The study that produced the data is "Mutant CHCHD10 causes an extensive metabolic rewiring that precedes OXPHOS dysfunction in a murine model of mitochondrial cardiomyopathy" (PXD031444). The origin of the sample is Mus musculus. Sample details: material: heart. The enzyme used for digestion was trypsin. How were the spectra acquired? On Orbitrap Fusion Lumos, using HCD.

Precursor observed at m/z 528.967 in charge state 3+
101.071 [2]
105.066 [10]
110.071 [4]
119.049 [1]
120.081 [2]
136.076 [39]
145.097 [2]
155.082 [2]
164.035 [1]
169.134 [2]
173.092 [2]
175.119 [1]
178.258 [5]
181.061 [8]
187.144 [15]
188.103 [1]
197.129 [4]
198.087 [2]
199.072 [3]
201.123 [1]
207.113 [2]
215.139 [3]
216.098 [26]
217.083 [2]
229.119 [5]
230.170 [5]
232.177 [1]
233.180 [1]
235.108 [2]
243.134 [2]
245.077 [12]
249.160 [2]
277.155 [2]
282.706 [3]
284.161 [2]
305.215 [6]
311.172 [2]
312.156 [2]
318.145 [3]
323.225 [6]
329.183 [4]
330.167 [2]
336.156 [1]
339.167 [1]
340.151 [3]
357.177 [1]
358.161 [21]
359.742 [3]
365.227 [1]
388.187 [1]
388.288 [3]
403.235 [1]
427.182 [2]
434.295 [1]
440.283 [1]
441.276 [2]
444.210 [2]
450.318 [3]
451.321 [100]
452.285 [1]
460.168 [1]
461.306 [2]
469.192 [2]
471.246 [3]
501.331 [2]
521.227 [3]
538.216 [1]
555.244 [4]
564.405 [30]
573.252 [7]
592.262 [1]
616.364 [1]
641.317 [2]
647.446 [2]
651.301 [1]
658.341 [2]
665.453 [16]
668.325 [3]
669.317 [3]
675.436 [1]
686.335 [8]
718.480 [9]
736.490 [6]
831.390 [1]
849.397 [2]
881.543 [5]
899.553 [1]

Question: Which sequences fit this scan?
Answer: SQIDELYATIK(+304.21) - 0.99

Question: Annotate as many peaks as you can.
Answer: 451.321 y1, 136.076 Imm-Y, 564.405 y2, 216.098 b2, 358.161 int IDE, 665.453 y3, 187.144 int TI-CO, 245.077 int DE, 718.480 y4-H2O, 686.335 b6, 573.252 b5, 305.215 whole tag, 736.490 y4, 229.119 int ID, 881.543 y5-H2O, 329.183 b3, 555.244 b5-H2O, 197.129 int TI-H2O, 471.246 int IDEL, 340.151 int IDE-H2O, 199.072 b2-NH3, 668.325 b6-H2O, 521.227 int DELY, 318.145 int YAT-H2O, 282.706 y2++, 215.139 int TI, 359.742 y4-H2O++, 658.341 a6, 427.182 b4-NH3, 444.210 b4, 235.108 int YA, 173.092 int AT, 849.397 b7, 249.160 int LY-CO, 217.083 int DE-CO, 312.156 b3-NH3, 311.172 b3-H2O, 277.155 int LY, 243.134 int EL, 155.082 int AT-H2O, 441.276 y5-H2O++, 145.097 int AT-CO, 101.071 Imm-Q, 207.113 int YA-CO, 647.446 y3-H2O, 198.087 b2-H2O, 899.553 y5, 336.156 int YAT, 188.103 a2, 201.123 int ID-CO, 434.295 y1-NH3, 357.177 int QID, 831.390 b7-H2O

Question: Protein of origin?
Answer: Long-chain-fatty-acid--CoA ligase 1 (Acsl1, P41216), residues 688 to 698.

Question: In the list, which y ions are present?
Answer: y1, y2, y3, y4 and y5.

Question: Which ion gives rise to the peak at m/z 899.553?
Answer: The annotation at m/z 899.553 is y5, which stands for the last 5 residues (YATIK), charge 1+.